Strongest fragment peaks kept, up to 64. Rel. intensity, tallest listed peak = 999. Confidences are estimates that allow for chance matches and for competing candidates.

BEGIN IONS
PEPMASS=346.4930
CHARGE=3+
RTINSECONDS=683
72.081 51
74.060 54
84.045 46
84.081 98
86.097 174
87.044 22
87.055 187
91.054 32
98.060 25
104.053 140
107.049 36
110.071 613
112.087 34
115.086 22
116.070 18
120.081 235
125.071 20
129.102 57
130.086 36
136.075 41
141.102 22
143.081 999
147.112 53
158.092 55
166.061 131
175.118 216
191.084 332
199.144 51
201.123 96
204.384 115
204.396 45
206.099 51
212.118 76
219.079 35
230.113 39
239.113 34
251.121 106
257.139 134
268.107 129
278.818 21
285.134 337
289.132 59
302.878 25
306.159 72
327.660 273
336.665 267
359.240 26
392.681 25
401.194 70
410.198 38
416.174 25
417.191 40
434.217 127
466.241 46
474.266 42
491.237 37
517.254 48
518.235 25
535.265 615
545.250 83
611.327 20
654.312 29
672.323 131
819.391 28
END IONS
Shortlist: {"SMFHTQMR": 0.99}
Modifications: none | Molecular formula: C43H68N14O12S2 | Calculated mass: 1036.4583 Da | Error: -1.0 ppm | Explained intensity: 58% | Bonds covered: 6 of 7 | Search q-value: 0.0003 | Species: Mus musculus | Residues the ladder does not order: S1-M2
Labelled peaks:
| m/z | ion |
|---|---|
| 74.060 | imm T |
| 84.045 | imm Q-NH3 |
| 104.053 | imm M |
| 110.071 | imm H |
| 112.087 | imm R-NH3 |
| 120.081 | imm F |
| 158.092 | y1-NH3 |
| 175.118 | y1 |
| 191.084 | a2 |
| 219.079 | b2 |
| 230.113 | internal-TQ |
| 239.113 | internal-HT |
| 257.139 | internal-FH-CO |
| 285.134 | internal-FH |
| 289.132 | y2-NH3 |
| 306.159 | y2 |
| 327.660 | y5-H2O 2+ |
| 336.665 | y5 2+ |
| 401.194 | y6-H2O 2+ |
| 410.198 | y6 2+ |
| 416.174 | internal-MFH |
| 417.191 | y3-NH3 |
| 434.217 | y3 |
| 517.254 | y4-H2O |
| 518.235 | y4-NH3 |
| 535.265 | y4 |
| 654.312 | y5-H2O |
| 672.323 | y5 |
| 819.391 | y6 |

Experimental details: The sample was obtained from Mus musculus. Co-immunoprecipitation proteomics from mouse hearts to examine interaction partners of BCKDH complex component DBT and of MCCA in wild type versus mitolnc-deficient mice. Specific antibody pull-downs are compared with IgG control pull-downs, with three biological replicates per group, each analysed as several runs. Sample conditions: genotype: wild type; treatment: IgG control pull-down. The protein sample was treated with trypsin for digestion. The peptide ions were fragmented by HCD; the mass spectrometer was Q Exactive.